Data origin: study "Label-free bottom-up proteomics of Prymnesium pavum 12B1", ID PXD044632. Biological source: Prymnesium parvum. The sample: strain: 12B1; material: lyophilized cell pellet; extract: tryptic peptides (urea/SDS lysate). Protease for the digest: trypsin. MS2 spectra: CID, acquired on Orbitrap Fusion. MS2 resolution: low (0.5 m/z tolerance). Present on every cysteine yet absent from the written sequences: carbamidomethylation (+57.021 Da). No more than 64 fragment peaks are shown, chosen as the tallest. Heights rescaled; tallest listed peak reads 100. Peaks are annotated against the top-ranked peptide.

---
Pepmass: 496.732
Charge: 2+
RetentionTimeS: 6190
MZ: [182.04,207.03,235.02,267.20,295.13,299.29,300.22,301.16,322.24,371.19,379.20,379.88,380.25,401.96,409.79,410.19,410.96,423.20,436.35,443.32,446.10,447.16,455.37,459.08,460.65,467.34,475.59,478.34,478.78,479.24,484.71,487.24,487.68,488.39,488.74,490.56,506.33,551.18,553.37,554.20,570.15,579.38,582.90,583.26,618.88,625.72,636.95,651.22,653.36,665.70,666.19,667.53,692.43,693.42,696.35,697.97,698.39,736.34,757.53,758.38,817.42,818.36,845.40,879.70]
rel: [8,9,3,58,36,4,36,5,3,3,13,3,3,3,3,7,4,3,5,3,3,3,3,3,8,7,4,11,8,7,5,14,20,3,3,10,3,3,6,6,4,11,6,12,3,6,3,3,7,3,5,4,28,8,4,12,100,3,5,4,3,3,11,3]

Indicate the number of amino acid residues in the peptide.
A total of 7 residues.

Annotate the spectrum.
322.24 [y2], 436.35 [y3], 583.26 [y4], 698.39 [y5], 845.40 [y6], 295.13 [b2], 410.19 [b3], 818.36 [b6], 653.36 [b5-H2O], 267.20 [a2], 487.68 [precursor-H2O 2+]

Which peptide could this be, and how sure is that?
FFDFNFR, probability 98%

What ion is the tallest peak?
Ion y5 is the peak at m/z 698.39: the last 5 residues (DFNFR), charge 1+.

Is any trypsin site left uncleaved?
There are none.